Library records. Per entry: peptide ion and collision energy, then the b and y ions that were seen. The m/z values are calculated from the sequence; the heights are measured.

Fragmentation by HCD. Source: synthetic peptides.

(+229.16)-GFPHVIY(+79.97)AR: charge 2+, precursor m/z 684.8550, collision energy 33
175.119[40] [y1+]
246.156[9] [y2+]
287.192[26] [b1+]
334.690[24] [b4++]
384.224[24] [b5++]
419.702[7] [y6++]
434.260[100] [b2+]
440.766[7] [b6++]
468.229[8] [y7++]
489.186[19] [y3+]
562.281[23] [b7++]
597.799[14] [b8++]
602.270[25] [y4+]
668.372[28] [b4+]
701.338[16] [y5+]
767.440[25] [b5+]
838.397[6] [y6+]
880.524[14] [b6+]
935.450[86] [y7+]
1082.518[8] [y8+]
1123.554[6] [b7+]
1194.591[12] [b8+]

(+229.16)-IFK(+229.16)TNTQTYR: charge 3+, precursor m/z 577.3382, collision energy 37
175.119[100] [y1+]
338.182[6] [y2+]
343.254[26] [b1+]
424.294[16] [b3++]
439.230[5] [y3+]
474.818[10] [b4++]
490.323[7] [b2+]
567.289[6] [y4+]
582.363[24] [b6++]
620.846[10] [y8++]
646.392[34] [b7++]
668.336[6] [y5+]
694.380[39] [y9++]
696.916[24] [b8++]
778.448[23] [b9++]
782.379[6] [y6+]
883.427[9] [y7+]

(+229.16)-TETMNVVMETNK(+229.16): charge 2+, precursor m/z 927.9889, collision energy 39
331.218[44] [b1+]
376.276[46] [y1+]
460.260[64] [b2+]
490.319[28] [y2+]
561.308[63] [b3+]
591.366[44] [y3+]
692.349[39] [b4+]
720.409[25] [y4+]
806.392[100] [b5+]
851.449[36] [y5+]
905.460[54] [b6+]
950.518[24] [y6+]
1004.528[33] [b7+]
1049.586[6] [y7+]
1135.569[7] [b8+]
1163.629[6] [y8+]
1264.611[4] [b9+]

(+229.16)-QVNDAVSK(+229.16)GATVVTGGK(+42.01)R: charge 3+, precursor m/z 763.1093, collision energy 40
175.119[60] [y1+]
358.229[100] [b1+]
457.297[25] [b2+]
560.315[15] [y5+]
571.340[14] [b3+]
659.383[13] [y6+]
679.396[18] [b9++]
686.367[82] [b4+]
714.914[20] [b10++]
716.428[15] [y12++]
757.404[44] [b5+]
758.452[15] [y7+]
765.438[21] [b11++]
765.962[18] [y13++]
801.480[30] [y14++]
814.972[24] [b12++]
856.473[14] [b6+]
859.500[16] [y8+]
864.506[12] [b13++]
916.015[8] [y16++]
943.541[12] [b15++]
987.558[37] [y10+]
1057.104[12] [b17++]
1431.848[14] [y12+]

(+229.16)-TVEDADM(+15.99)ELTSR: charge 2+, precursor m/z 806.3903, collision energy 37
175.119[52] [y1+]
262.151[17] [y2+]
331.218[65] [b1+]
363.199[9] [y3+]
430.286[35] [b2+]
476.283[43] [y4+]
559.329[35] [b3+]
605.325[13] [y5+]
674.356[96] [b4+]
745.393[30] [b5+]
752.361[39] [y6+]
860.420[100] [b6+]
938.425[9] [y8+]
1007.455[4] [b7+]
1136.498[9] [b8+]

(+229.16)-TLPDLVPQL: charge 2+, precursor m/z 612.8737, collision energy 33
260.160[10] [y2+]
331.218[4] [b1+]
357.213[100] [y3+]
444.302[21] [b2+]
656.382[31] [b4+]
769.466[60] [b5+]
868.534[77] [b6+]

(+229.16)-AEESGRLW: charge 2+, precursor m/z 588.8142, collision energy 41
205.097[71] [y1+]
301.207[49] [b1+]
318.181[19] [y2+]
430.250[86] [b2+]
474.282[9] [y3+]
486.769[12] [b7++]
531.304[42] [y4+]
559.292[100] [b3+]
618.336[64] [y5+]
646.325[62] [b4+]
703.346[68] [b5+]
747.378[42] [y6+]
876.421[23] [y7+]

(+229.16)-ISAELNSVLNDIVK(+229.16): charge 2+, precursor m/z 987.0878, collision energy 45
343.254[52] [b1+]
376.276[64] [y1+]
430.286[58] [b2+]
475.344[32] [y2+]
501.323[41] [b3+]
588.428[22] [y3+]
630.366[100] [b4+]
703.455[6] [y4+]
743.450[33] [b5+]
817.498[7] [y5+]
857.493[36] [b6+]
930.582[6] [y6+]
944.525[26] [b7+]
1029.651[1] [y7+]
1043.593[7] [b8+]
1156.677[2] [b9+]
1270.720[1] [b10+]
1385.747[3] [b11+]

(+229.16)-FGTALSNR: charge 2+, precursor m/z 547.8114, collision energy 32
175.119[80] [y1+]
377.239[40] [b1+]
535.308[20] [b3+]
606.345[100] [b4+]
718.384[80] [y7+]
719.429[100] [b5+]
806.461[40] [b6+]
920.504[40] [b7+]